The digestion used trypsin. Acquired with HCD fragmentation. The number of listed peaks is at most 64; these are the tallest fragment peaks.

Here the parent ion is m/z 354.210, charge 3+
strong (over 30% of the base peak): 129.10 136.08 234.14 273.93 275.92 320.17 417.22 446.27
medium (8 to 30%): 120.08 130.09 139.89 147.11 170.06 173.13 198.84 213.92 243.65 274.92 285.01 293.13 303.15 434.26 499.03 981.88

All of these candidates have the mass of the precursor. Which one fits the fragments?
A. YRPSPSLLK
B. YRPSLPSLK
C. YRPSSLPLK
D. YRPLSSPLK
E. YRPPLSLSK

Option E. Matches (b and y ions) = 3 for A, 3 for B, 3 for C, 3 for D and 5 for E.

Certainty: 0.99
What each peak is:
* 129.10 = y(1)-H2O
* 130.09 = y(1)-NH3
* 136.08 = immonium Y
* 147.11 = y(1)
* 234.14 = y(2)
* 303.15 = b(2)-NH3
* 320.17 = b(2)
* 417.22 = b(3)
* 434.26 = y(4)